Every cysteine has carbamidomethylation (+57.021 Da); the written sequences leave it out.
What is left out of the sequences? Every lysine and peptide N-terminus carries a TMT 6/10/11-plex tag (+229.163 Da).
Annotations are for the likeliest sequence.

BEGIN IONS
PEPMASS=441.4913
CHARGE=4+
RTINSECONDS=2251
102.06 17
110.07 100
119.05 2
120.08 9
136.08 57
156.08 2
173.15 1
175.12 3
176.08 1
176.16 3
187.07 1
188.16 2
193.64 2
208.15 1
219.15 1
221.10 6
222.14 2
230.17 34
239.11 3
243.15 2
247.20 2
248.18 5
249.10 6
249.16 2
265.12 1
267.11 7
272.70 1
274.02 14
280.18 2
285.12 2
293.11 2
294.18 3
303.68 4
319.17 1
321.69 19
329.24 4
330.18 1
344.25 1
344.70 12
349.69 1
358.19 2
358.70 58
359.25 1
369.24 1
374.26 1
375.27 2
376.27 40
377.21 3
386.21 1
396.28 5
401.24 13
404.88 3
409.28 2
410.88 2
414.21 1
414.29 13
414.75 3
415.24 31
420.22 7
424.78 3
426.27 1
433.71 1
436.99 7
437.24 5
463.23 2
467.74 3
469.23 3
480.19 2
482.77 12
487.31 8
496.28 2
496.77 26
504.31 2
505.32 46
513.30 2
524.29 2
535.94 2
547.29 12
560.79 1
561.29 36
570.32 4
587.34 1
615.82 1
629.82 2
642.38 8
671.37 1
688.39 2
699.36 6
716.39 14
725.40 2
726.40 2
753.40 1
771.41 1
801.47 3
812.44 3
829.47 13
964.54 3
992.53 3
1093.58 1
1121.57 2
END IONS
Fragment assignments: 376.27 = y1 +K; 505.32 = y2 +E; 642.38 = y3 +H; 321.69 = y3²⁺; 771.41 = y4 +E; 386.21 = y4²⁺; 467.74 = y5²⁺ +Y; 524.29 = y6²⁺ +L; 193.64 = b1²⁺ +R; 587.34 = b4 +GSG; 294.18 = b4²⁺; 716.39 = b5 +E; 358.70 = b5²⁺; 829.47 = b6 +L; 415.24 = b6²⁺; 992.53 = b7 +Y; 496.77 = b7²⁺; 1121.57 = b8 +E; 561.29 = b8²⁺; 629.82 = b9²⁺ +H; 420.22 = b9³⁺; 463.23 = b10³⁺ +E; 359.25 = y1-NH3; 487.31 = y2-H2O; 753.40 = y4-H2O; 377.21 = y4-H2O²⁺; 426.27 = b2-NH3; 513.30 = b3-NH3; 570.32 = b4-NH3; 699.36 = b5-NH3; 349.69 = b5-H2O²⁺; 812.44 = b6-NH3; 688.39 = a5; 801.47 = a6; 964.54 = a7; 1093.58 = a8; 436.99 = p-H2O⁴⁺; 437.24 = p-NH3⁴⁺; 187.07 = internal GE; 239.11 = internal EH-CO; 249.10 = internal EH-H2O; 265.12 = internal YE-CO; 267.11 = internal EH; 293.11 = internal YE; 102.06 = imm. E; 110.07 = imm. H; 136.08 = imm. Y; 230.17 = tag ion
Leading candidate: RGSGELYEHEK
ID confidence: 99%
Calculated monoisotopic mass: 1761.9415 Da; Precursor mass error: -3.1 ppm; Bond coverage: 8 of 10; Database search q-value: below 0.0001; Observed mass: 1761.936 Da

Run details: Organism: Mus musculus. Sample details: material: CD4+ T cell blasts; extract: streptavidin affinity purification; mixed: p110δ-AviTag vs control pull-down, unstimulated vs TCR-stimulated. Enzyme: trypsin. These are HCD spectra acquired on Q Exactive Plus.